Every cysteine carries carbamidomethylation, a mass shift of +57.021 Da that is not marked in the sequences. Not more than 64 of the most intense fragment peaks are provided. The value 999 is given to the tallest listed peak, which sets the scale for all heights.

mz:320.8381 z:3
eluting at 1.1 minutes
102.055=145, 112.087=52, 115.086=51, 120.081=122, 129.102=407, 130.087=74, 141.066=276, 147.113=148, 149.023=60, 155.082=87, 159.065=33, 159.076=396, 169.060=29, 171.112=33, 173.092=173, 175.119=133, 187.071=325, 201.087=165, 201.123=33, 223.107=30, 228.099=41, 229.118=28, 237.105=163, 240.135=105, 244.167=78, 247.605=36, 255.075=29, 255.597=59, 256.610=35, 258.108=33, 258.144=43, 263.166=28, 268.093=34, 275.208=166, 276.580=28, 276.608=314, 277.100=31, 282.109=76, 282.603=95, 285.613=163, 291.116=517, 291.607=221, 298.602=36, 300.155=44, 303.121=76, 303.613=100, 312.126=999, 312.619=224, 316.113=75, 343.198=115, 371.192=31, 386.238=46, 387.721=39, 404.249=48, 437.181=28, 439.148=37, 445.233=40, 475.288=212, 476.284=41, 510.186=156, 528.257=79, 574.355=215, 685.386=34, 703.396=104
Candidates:
#1 ADAEVAEKK - 0.99
Formula: C40H69N11O16 | Theoretical neutral mass: 959.4924 Da | Explained intensity: 35% | Bonds covered: 8 of 8 | Observed mass: 959.492 Da | Residues the ladder does not order: none
Fragment ions: {"y_1": 147.11, "y_2": 275.21, "y_3": 404.25, "y_4": 475.29, "y_5": 574.36, "y_6": 703.40, "y_7²⁺": 387.72, "y_8²⁺": 445.23, "b_2": 187.07, "b_3": 258.11, "y_1-H2O": 129.10, "y_1-NH3": 130.09, "y_3-H2O": 386.24, "y_6-H2O": 685.39, "y_6-H2O²⁺": 343.20, "b_2-H2O": 169.06, "a_2": 159.08, "internal-AEV": 300.16, "internal-DAE": 316.11, "internal-AEVA": 371.19, "immonium E": 102.06}

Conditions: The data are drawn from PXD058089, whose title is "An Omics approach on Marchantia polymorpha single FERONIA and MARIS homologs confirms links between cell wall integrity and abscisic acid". Material from Marchantia polymorpha was analysed. Sample details: run type: fraction series; material: thallus with rhizoids; pooled conditions: Tak-1, Tak-2, Mpfer-1, Mpmri-1; extract: strong cation exchange fractionation; fraction: SCX fraction 5. The digest was prepared with trypsin. Fragmentation by HCD; spectra measured on Q Exactive Plus.